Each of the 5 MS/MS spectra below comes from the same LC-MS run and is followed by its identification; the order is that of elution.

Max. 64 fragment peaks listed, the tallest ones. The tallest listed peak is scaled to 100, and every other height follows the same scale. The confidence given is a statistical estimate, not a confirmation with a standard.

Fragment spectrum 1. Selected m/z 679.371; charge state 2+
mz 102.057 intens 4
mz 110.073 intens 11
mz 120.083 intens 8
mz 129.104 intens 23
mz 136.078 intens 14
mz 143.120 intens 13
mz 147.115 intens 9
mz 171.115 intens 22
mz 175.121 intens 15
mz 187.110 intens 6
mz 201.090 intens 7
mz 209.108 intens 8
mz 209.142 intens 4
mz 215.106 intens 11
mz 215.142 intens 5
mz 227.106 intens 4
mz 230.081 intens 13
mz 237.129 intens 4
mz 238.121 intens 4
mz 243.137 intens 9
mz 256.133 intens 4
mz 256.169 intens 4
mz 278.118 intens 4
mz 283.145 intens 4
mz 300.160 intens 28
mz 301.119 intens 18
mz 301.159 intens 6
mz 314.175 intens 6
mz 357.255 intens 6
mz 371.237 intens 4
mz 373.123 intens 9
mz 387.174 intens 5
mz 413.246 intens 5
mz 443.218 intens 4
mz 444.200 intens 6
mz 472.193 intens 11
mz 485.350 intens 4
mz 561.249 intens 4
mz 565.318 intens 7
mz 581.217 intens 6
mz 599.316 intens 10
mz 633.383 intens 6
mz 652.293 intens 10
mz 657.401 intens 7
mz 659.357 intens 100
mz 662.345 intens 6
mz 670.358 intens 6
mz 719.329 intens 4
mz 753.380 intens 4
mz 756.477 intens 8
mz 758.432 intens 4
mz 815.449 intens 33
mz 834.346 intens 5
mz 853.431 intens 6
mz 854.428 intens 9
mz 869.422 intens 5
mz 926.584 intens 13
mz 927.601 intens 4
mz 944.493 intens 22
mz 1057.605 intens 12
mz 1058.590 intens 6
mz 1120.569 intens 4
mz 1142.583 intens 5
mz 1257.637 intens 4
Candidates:
- NDAMGLVGDKPLK	0.90
Peaks accounted for:
mz 102.057 intens 4 = ?
mz 110.073 intens 11 = ?
mz 120.083 intens 8 = ?
mz 129.104 intens 23 = y1-H2O
mz 136.078 intens 14 = ?
mz 143.120 intens 13 = ?
mz 147.115 intens 9 = y1
mz 171.115 intens 22 = ?
mz 175.121 intens 15 = ?
mz 187.110 intens 6 = ?
mz 201.090 intens 7 = ?
mz 209.108 intens 8 = ?
mz 209.142 intens 4 = ?
mz 215.106 intens 11 = ?
mz 215.142 intens 5 = ?
mz 227.106 intens 4 = ?
mz 230.081 intens 13 = b2
mz 237.129 intens 4 = ?
mz 238.121 intens 4 = ?
mz 243.137 intens 9 = ?
mz 256.133 intens 4 = ?
mz 256.169 intens 4 = ?
mz 278.118 intens 4 = ?
mz 283.145 intens 4 = ?
mz 300.160 intens 28 = ?
mz 301.119 intens 18 = b3
mz 301.159 intens 6 = ?
mz 314.175 intens 6 = ?
mz 357.255 intens 6 = y3
mz 371.237 intens 4 = ?
mz 373.123 intens 9 = ?
mz 387.174 intens 5 = ?
mz 413.246 intens 5 = ?
mz 443.218 intens 4 = ?
mz 444.200 intens 6 = ?
mz 472.193 intens 11 = ?
mz 485.350 intens 4 = y4
mz 561.249 intens 4 = ?
mz 565.318 intens 7 = ?
mz 581.217 intens 6 = ?
mz 599.316 intens 10 = ?
mz 633.383 intens 6 = ?
mz 652.293 intens 10 = ?
mz 657.401 intens 7 = y6
mz 659.357 intens 100 = ?
mz 662.345 intens 6 = ?
mz 670.358 intens 6 = precursor-H2O²⁺
mz 719.329 intens 4 = ?
mz 753.380 intens 4 = ?
mz 756.477 intens 8 = y7
mz 758.432 intens 4 = ?
mz 815.449 intens 33 = ?
mz 834.346 intens 5 = ?
mz 853.431 intens 6 = ?
mz 854.428 intens 9 = ?
mz 869.422 intens 5 = ?
mz 926.584 intens 13 = y9
mz 927.601 intens 4 = ?
mz 944.493 intens 22 = ?
mz 1057.605 intens 12 = ?
mz 1058.590 intens 6 = ?
mz 1120.569 intens 4 = ?
mz 1142.583 intens 5 = ?
mz 1257.637 intens 4 = ?

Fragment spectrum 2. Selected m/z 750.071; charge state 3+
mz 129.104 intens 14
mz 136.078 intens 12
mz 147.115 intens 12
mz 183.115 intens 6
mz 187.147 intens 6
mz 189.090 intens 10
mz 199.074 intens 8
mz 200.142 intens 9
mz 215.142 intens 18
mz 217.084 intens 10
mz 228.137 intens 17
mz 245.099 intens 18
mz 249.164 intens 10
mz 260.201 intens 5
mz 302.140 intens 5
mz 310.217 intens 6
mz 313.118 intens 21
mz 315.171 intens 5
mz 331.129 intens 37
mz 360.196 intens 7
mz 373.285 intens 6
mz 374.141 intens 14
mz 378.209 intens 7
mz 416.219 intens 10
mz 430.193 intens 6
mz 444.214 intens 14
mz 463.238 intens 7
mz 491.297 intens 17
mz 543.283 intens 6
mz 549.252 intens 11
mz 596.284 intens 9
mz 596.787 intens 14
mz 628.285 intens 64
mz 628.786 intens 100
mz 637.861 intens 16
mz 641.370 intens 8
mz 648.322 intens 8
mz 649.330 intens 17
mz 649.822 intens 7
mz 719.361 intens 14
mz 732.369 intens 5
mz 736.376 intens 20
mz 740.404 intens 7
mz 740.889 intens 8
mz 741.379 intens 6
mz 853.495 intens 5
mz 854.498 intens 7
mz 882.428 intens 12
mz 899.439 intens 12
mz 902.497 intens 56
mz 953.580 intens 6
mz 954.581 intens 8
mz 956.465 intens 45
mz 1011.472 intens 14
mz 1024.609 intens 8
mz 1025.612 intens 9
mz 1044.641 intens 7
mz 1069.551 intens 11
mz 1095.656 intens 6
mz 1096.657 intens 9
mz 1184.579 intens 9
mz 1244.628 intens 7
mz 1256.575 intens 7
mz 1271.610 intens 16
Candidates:
- DTNIPLVLHGGSANPDEEIKK selected as M+1	0.90
Peaks accounted for:
mz 129.104 intens 14 = y1-H2O
mz 136.078 intens 12 = ?
mz 147.115 intens 12 = y1
mz 183.115 intens 6 = ?
mz 187.147 intens 6 = ?
mz 189.090 intens 10 = a2
mz 199.074 intens 8 = b2-H2O
mz 200.142 intens 9 = ?
mz 215.142 intens 18 = ?
mz 217.084 intens 10 = b2
mz 228.137 intens 17 = ?
mz 245.099 intens 18 = ?
mz 249.164 intens 10 = ?
mz 260.201 intens 5 = ?
mz 302.140 intens 5 = ?
mz 310.217 intens 6 = int PLV
mz 313.118 intens 21 = b3-H2O
mz 315.171 intens 5 = ?
mz 331.129 intens 37 = b3
mz 360.196 intens 7 = ?
mz 373.285 intens 6 = ?
mz 374.141 intens 14 = ?
mz 378.209 intens 7 = ?
mz 416.219 intens 10 = a4
mz 430.193 intens 6 = ?
mz 444.214 intens 14 = b4
mz 463.238 intens 7 = ?
mz 491.297 intens 17 = ?
mz 543.283 intens 6 = ?
mz 549.252 intens 11 = ?
mz 596.284 intens 9 = ?
mz 596.787 intens 14 = ?
mz 628.285 intens 64 = ?
mz 628.786 intens 100 = ?
mz 637.861 intens 16 = ?
mz 641.370 intens 8 = ?
mz 648.322 intens 8 = ?
mz 649.330 intens 17 = ?
mz 649.822 intens 7 = ?
mz 719.361 intens 14 = ?
mz 732.369 intens 5 = ?
mz 736.376 intens 20 = ?
mz 740.404 intens 7 = ?
mz 740.889 intens 8 = ?
mz 741.379 intens 6 = ?
mz 853.495 intens 5 = ?
mz 854.498 intens 7 = ?
mz 882.428 intens 12 = ?
mz 899.439 intens 12 = ?
mz 902.497 intens 56 = y17²⁺
mz 953.580 intens 6 = ?
mz 954.581 intens 8 = ?
mz 956.465 intens 45 = ?
mz 1011.472 intens 14 = ?
mz 1024.609 intens 8 = ?
mz 1025.612 intens 9 = ?
mz 1044.641 intens 7 = ?
mz 1069.551 intens 11 = ?
mz 1095.656 intens 6 = ?
mz 1096.657 intens 9 = ?
mz 1184.579 intens 9 = ?
mz 1244.628 intens 7 = y12
mz 1256.575 intens 7 = ?
mz 1271.610 intens 16 = ?

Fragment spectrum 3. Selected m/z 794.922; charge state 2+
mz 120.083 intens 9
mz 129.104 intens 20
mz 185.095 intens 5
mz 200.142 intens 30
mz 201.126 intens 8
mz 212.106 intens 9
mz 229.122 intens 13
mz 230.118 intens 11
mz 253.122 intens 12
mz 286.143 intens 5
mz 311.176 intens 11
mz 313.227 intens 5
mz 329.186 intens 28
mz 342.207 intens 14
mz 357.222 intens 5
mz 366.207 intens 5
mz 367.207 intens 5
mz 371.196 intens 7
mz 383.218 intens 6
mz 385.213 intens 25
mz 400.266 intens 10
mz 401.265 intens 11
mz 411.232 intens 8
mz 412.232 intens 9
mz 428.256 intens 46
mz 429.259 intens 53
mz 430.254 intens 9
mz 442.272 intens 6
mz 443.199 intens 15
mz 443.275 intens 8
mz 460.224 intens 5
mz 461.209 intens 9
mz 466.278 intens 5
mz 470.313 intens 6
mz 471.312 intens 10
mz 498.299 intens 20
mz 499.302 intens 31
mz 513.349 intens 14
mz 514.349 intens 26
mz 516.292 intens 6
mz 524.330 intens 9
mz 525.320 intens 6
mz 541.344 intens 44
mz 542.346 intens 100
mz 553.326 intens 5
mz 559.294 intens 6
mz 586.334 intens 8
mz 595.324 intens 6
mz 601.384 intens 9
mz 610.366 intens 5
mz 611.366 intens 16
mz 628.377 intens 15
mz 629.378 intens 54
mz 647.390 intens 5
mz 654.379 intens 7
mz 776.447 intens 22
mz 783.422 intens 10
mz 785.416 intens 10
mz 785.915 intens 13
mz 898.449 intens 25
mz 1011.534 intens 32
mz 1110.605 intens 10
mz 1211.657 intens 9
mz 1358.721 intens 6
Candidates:
- QTFTVIDETGIHAR selected as M+1	0.90
Peaks accounted for:
mz 120.083 intens 9 = F immonium
mz 129.104 intens 20 = ?
mz 185.095 intens 5 = ?
mz 200.142 intens 30 = ?
mz 201.126 intens 8 = ?
mz 212.106 intens 9 = b2-H2O
mz 229.122 intens 13 = ?
mz 230.118 intens 11 = b2
mz 253.122 intens 12 = ?
mz 286.143 intens 5 = ?
mz 311.176 intens 11 = ?
mz 313.227 intens 5 = ?
mz 329.186 intens 28 = ?
mz 342.207 intens 14 = ?
mz 357.222 intens 5 = ?
mz 366.207 intens 5 = ?
mz 367.207 intens 5 = ?
mz 371.196 intens 7 = ?
mz 383.218 intens 6 = y3
mz 385.213 intens 25 = ?
mz 400.266 intens 10 = ?
mz 401.265 intens 11 = ?
mz 411.232 intens 8 = ?
mz 412.232 intens 9 = ?
mz 428.256 intens 46 = ?
mz 429.259 intens 53 = ?
mz 430.254 intens 9 = ?
mz 442.272 intens 6 = ?
mz 443.199 intens 15 = ?
mz 443.275 intens 8 = ?
mz 460.224 intens 5 = b4-H2O
mz 461.209 intens 9 = b4-NH3
mz 466.278 intens 5 = ?
mz 470.313 intens 6 = ?
mz 471.312 intens 10 = ?
mz 498.299 intens 20 = ?
mz 499.302 intens 31 = ?
mz 513.349 intens 14 = ?
mz 514.349 intens 26 = ?
mz 516.292 intens 6 = ?
mz 524.330 intens 9 = ?
mz 525.320 intens 6 = ?
mz 541.344 intens 44 = ?
mz 542.346 intens 100 = ?
mz 553.326 intens 5 = y5
mz 559.294 intens 6 = b5-H2O
mz 586.334 intens 8 = ?
mz 595.324 intens 6 = ?
mz 601.384 intens 9 = ?
mz 610.366 intens 5 = ?
mz 611.366 intens 16 = ?
mz 628.377 intens 15 = ?
mz 629.378 intens 54 = ?
mz 647.390 intens 5 = ?
mz 654.379 intens 7 = y6
mz 776.447 intens 22 = ?
mz 783.422 intens 10 = y7
mz 785.416 intens 10 = precursor-H2O²⁺
mz 785.915 intens 13 = precursor-NH3²⁺
mz 898.449 intens 25 = y8
mz 1011.534 intens 32 = y9
mz 1110.605 intens 10 = y10
mz 1211.657 intens 9 = y11
mz 1358.721 intens 6 = y12

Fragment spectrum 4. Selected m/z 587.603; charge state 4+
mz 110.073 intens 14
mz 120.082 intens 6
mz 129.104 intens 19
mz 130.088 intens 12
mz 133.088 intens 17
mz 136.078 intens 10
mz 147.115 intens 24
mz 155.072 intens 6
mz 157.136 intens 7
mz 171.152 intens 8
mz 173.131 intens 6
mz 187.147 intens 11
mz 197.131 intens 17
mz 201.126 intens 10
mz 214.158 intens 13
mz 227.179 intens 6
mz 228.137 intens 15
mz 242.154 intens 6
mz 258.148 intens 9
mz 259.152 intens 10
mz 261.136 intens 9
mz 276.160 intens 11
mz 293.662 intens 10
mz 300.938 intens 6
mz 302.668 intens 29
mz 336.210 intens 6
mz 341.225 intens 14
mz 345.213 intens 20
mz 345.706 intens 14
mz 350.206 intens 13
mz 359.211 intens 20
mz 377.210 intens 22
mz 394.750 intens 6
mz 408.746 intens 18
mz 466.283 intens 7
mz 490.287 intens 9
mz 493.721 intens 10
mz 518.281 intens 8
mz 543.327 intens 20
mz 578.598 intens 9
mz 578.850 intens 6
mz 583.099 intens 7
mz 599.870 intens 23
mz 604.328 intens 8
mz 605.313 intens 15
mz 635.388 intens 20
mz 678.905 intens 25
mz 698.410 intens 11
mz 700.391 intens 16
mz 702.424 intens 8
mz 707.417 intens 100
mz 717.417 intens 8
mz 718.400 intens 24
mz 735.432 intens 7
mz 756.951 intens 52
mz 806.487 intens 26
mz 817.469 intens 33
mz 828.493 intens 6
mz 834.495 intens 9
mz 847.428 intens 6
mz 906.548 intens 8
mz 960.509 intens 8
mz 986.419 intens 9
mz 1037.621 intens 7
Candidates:
- QLGVHSIVVGSAITRPQLITEK selected as M+1	0.99
Peaks accounted for:
mz 110.073 intens 14 = H immonium
mz 120.082 intens 6 = ?
mz 129.104 intens 19 = y1-H2O
mz 130.088 intens 12 = y1-NH3
mz 133.088 intens 17 = ?
mz 136.078 intens 10 = ?
mz 147.115 intens 24 = y1
mz 155.072 intens 6 = ?
mz 157.136 intens 7 = ?
mz 171.152 intens 8 = ?
mz 173.131 intens 6 = int SI-CO
mz 187.147 intens 11 = ?
mz 197.131 intens 17 = ?
mz 201.126 intens 10 = int SI
mz 214.158 intens 13 = a2
mz 227.179 intens 6 = int LI
mz 228.137 intens 15 = ?
mz 242.154 intens 6 = b2
mz 258.148 intens 9 = y2-H2O
mz 259.152 intens 10 = b5-H2O²⁺
mz 261.136 intens 9 = ?
mz 276.160 intens 11 = y2
mz 293.662 intens 10 = ?
mz 300.938 intens 6 = ?
mz 302.668 intens 29 = b6-H2O²⁺
mz 336.210 intens 6 = ?
mz 341.225 intens 14 = ?
mz 345.213 intens 20 = ?
mz 345.706 intens 14 = ?
mz 350.206 intens 13 = ?
mz 359.211 intens 20 = b7-H2O²⁺
mz 377.210 intens 22 = y3
mz 394.750 intens 6 = ?
mz 408.746 intens 18 = b8-H2O²⁺
mz 466.283 intens 7 = ?
mz 490.287 intens 9 = ?
mz 493.721 intens 10 = ?
mz 518.281 intens 8 = b5-NH3
mz 543.327 intens 20 = y9²⁺
mz 578.598 intens 9 = ?
mz 578.850 intens 6 = ?
mz 583.099 intens 7 = precursor-NH3⁴⁺
mz 599.870 intens 23 = y10²⁺
mz 604.328 intens 8 = b6-H2O
mz 605.313 intens 15 = b6-NH3
mz 635.388 intens 20 = y11²⁺
mz 678.905 intens 25 = y12²⁺
mz 698.410 intens 11 = y13-H2O²⁺
mz 700.391 intens 16 = ?
mz 702.424 intens 8 = y20³⁺
mz 707.417 intens 100 = y13²⁺
mz 717.417 intens 8 = b7-H2O
mz 718.400 intens 24 = b7-NH3
mz 735.432 intens 7 = b7
mz 756.951 intens 52 = y14²⁺
mz 806.487 intens 26 = y15²⁺
mz 817.469 intens 33 = b8-NH3
mz 828.493 intens 6 = y7
mz 834.495 intens 9 = b8
mz 847.428 intens 6 = ?
mz 906.548 intens 8 = y17²⁺
mz 960.509 intens 8 = ?
mz 986.419 intens 9 = ?
mz 1037.621 intens 7 = ?

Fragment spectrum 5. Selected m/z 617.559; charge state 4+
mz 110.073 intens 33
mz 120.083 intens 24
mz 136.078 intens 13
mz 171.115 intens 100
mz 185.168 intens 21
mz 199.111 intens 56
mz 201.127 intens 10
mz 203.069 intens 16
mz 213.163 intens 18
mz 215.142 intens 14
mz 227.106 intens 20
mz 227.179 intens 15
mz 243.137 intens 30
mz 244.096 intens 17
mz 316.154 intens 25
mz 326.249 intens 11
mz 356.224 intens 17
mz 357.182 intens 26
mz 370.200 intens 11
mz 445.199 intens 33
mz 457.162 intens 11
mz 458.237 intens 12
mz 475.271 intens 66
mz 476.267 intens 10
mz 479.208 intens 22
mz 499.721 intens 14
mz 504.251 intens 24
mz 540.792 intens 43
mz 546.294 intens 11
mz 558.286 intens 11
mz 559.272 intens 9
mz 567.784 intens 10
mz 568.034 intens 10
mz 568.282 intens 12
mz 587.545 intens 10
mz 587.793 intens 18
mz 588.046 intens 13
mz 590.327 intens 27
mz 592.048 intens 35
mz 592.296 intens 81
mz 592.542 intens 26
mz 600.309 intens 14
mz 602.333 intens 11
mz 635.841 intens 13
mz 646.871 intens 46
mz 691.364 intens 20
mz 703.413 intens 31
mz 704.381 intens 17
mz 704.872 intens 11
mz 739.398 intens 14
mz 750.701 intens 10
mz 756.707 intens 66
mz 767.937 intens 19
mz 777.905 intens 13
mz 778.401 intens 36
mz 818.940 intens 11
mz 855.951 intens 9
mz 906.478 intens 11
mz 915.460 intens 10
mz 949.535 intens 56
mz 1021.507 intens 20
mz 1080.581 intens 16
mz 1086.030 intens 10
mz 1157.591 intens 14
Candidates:
- TPPEDDTGVFHILEHSVLC[Carbamidomethyl]GSR selected as M+1	0.99
Peaks accounted for:
mz 110.073 intens 33 = H immonium
mz 120.083 intens 24 = F immonium
mz 136.078 intens 13 = ?
mz 171.115 intens 100 = a2
mz 185.168 intens 21 = ?
mz 199.111 intens 56 = b2
mz 201.127 intens 10 = ?
mz 203.069 intens 16 = ?
mz 213.163 intens 18 = ?
mz 215.142 intens 14 = ?
mz 227.106 intens 20 = ?
mz 227.179 intens 15 = ?
mz 243.137 intens 30 = ?
mz 244.096 intens 17 = ?
mz 316.154 intens 25 = ?
mz 326.249 intens 11 = ?
mz 356.224 intens 17 = int ILE
mz 357.182 intens 26 = ?
mz 370.200 intens 11 = ?
mz 445.199 intens 33 = ?
mz 457.162 intens 11 = int PEDD
mz 458.237 intens 12 = y8²⁺
mz 475.271 intens 66 = ?
mz 476.267 intens 10 = ?
mz 479.208 intens 22 = y4
mz 499.721 intens 14 = ?
mz 504.251 intens 24 = ?
mz 540.792 intens 43 = ?
mz 546.294 intens 11 = ?
mz 558.286 intens 11 = ?
mz 559.272 intens 9 = ?
mz 567.784 intens 10 = y20⁴⁺
mz 568.034 intens 10 = y20⁴⁺ M+1
mz 568.282 intens 12 = y20⁴⁺ M+2
mz 587.545 intens 10 = ?
mz 587.793 intens 18 = ?
mz 588.046 intens 13 = ?
mz 590.327 intens 27 = ?
mz 592.048 intens 35 = y21⁴⁺
mz 592.296 intens 81 = y5
mz 592.542 intens 26 = ?
mz 600.309 intens 14 = ?
mz 602.333 intens 11 = ?
mz 635.841 intens 13 = y11²⁺
mz 646.871 intens 46 = ?
mz 691.364 intens 20 = y6
mz 703.413 intens 31 = ?
mz 704.381 intens 17 = ?
mz 704.872 intens 11 = ?
mz 739.398 intens 14 = ?
mz 750.701 intens 10 = ?
mz 756.707 intens 66 = y20³⁺
mz 767.937 intens 19 = ?
mz 777.905 intens 13 = y13²⁺
mz 778.401 intens 36 = y7
mz 818.940 intens 11 = ?
mz 855.951 intens 9 = y15²⁺
mz 906.478 intens 11 = y16²⁺
mz 915.460 intens 10 = y8
mz 949.535 intens 56 = ?
mz 1021.507 intens 20 = y18²⁺
mz 1080.581 intens 16 = ?
mz 1086.030 intens 10 = y19²⁺
mz 1157.591 intens 14 = y10

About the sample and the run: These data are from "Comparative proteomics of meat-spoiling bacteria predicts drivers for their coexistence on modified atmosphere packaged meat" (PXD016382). Five meat-spoiling bacteria (Brochothrix thermosphacta and four lactic acid bacteria of the genera Carnobacterium and Leuconostoc) were grown in a meat simulation medium under constant aeration with air, 100% N2, 30% CO2/70% O2 or 30% CO2/70% N2. The study asks how oxygen and carbon dioxide reshape each species' proteome, using label-free quantitative proteomics of exponential-phase cells from triplicate cultures. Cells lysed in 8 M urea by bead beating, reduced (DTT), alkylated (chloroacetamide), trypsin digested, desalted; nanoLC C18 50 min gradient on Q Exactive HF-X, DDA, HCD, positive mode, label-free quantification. Sample conditions: material: bacterial cells; medium: meat simulation medium; time: exponential growth phase. Enzyme: trypsin. Fragmentation: HCD; instrument: Q Exactive HF-X.